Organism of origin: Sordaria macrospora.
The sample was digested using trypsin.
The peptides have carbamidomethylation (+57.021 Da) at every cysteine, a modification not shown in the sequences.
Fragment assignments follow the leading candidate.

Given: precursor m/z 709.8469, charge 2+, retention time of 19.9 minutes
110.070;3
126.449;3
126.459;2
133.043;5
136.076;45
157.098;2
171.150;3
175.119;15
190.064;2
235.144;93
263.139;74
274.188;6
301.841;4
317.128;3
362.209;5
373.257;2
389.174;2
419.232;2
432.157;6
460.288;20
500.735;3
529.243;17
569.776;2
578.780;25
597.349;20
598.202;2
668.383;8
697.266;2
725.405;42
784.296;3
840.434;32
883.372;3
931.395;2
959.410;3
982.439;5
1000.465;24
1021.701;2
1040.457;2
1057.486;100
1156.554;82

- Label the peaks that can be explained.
  175.119 [y1] | 274.188 [y2] | 373.257 [y3] | 460.288 [y4] | 597.349 [y5] | 668.383 [y6] | 725.405 [y7] | 840.434 [y8] | 1000.465 [y9] | 500.735 [y9^2] | 1057.486 [y10] | 529.243 [y10^2] | 1156.554 [y11] | 578.780 [y11^2] | 263.139 [b2] | 362.209 [b3] | 419.232 [b4] | 959.410 [b9] | 1040.457 [y10-17] | 569.776 [y11-18^2] | 235.144 [a2] | 157.098 [VG internal] | 317.128 [VGC internal] | 432.157 [VGCD internal] | 110.070 [imm H] | 133.043 [imm C(cam)] | 136.076 [imm Y]

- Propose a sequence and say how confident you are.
  1. YVVGCDGAHSVVR - 99%

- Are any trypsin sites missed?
  There are none.

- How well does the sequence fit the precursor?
  Compared with the calculated m/z (709.8459), the error amounts to +1.4 ppm.

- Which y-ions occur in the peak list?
  y1, y2, y3, y4, y5, y6, y7, y8, y9, y10 and y11.

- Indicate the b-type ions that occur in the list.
  b2, b3, b4 and b9.